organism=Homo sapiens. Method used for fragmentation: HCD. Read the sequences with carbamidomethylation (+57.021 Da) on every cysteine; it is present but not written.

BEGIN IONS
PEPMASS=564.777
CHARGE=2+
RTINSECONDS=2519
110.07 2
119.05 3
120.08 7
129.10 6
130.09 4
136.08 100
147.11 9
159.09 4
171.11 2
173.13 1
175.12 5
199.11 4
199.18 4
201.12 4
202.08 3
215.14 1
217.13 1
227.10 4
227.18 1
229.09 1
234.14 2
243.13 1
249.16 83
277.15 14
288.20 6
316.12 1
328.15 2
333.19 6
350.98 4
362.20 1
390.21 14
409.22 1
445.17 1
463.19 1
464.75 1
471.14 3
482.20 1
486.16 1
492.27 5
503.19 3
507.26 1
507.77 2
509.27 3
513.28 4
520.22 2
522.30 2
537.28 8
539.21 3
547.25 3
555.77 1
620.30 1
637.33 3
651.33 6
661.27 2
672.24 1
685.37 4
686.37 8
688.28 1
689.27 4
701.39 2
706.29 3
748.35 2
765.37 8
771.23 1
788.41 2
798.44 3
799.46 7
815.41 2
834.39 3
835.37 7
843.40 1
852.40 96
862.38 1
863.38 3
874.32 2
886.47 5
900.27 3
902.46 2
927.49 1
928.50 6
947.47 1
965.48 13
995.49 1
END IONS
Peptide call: YLSNNFGWK (prob. 0.99)
Modified residues: none
Formula: C54H73N13O14
Explained intensity: 73%
Backbone bonds with an ion: 8 of 8
Source protein: Sugar phosphate exchanger 3 (SLC37A3, Q8NCC5)
Taxon: Homo sapiens
Observed mass: 1127.539 Da
Residues whose order the peaks leave open: none
Fragment assignments: 120.08 imm. F, 129.10 y1-H2O, 130.09 y1-NH3, 136.08 imm. Y, 147.11 y1, 159.09 imm. W, 173.13 internal LS-CO, 201.12 internal LS, 202.08 internal SN, 229.09 internal NN, 249.16 a2, 277.15 b2, 316.12 internal SNN, 333.19 y2, 390.21 y3, 463.19 internal SNNF, 537.28 y4, 555.77 precursor-H2O 2+, 651.33 y5, 748.35 y6-NH3, 765.37 y6, 834.39 y7-H2O, 835.37 y7-NH3, 852.40 y7, 947.47 y8-H2O, 965.48 y8